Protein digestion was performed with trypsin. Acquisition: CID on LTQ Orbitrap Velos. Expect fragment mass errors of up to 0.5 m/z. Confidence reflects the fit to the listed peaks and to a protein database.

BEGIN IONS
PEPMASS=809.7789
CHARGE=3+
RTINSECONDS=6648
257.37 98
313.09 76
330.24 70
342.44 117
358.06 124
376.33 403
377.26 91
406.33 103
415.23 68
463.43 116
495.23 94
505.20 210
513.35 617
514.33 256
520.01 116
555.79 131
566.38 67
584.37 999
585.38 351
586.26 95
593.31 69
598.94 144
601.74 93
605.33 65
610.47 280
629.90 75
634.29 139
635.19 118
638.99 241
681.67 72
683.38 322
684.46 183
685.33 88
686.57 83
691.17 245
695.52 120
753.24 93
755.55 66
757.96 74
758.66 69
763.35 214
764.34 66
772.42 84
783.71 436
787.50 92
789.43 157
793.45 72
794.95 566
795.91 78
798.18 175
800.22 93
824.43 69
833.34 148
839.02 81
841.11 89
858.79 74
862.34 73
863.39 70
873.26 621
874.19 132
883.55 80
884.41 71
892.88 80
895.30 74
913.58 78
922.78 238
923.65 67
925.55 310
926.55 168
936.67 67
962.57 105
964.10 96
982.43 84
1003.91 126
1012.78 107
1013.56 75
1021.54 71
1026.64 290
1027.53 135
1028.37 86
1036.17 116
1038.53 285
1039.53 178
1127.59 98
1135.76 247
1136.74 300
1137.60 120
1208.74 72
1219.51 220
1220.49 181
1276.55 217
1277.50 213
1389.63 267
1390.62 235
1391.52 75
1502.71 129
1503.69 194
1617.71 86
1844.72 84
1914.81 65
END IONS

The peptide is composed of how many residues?
Residues: 16.

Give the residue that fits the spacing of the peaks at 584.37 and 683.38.
Measured gap 99.01 versus residue mass 99.07: a match to valine (V).

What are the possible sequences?
#1 C[+125.0477]EFEEVK[+229.1629]GILNQVAHK[+229.1629] (0.99)

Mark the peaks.
376.33 [y(1)+], 513.35 [y(2)+], 257.37 [y(2)++], 584.37 [y(3)+], 683.38 [y(4)+], 342.44 [y(4)++], 406.33 [y(5)++], 925.55 [y(6)+], 463.43 [y(6)++], 1038.53 [y(7)+], 520.01 [y(7)++], 1208.74 [y(9)+], 605.33 [y(9)++], 783.71 [y(10)++], 833.34 [y(11)++], 555.79 [y(11)+++], 598.94 [y(12)+++], 962.57 [y(13)++], 358.06 [b(2)+], 505.20 [b(3)+], 634.29 [b(4)+], 763.35 [b(5)+], 862.34 [b(6)+], 1219.51 [b(7)+], 610.47 [b(7)++], 1276.55 [b(8)+], 638.99 [b(8)++], 1389.63 [b(9)+], 695.52 [b(9)++], 1502.71 [b(10)+], 873.26 [b(12)++], 922.78 [b(13)++], 1914.81 [b(14)+], 495.23 [y(2)-H2O+], 566.38 [y(3)-H2O+], 793.45 [y(5)-H2O+], 1021.54 [y(7)-NH3+], 629.90 [b(8)-H2O++], 913.58 [b(13)-H2O++], 330.24 [a(2)+], 1026.64 [b(15)++ or y(14)-H2O++], 377.26 [y(1)+ isotope], 514.33 [y(2)+ isotope], 585.38 [y(3)+ isotope], 684.46 [y(4)+ isotope], 764.34 [b(5)+ isotope], 926.55 [y(6)+ isotope], 1039.53 [y(7)+ isotope], 1220.49 [b(7)+ isotope], 1277.50 [b(8)+ isotope], 1390.62 [b(9)+ isotope]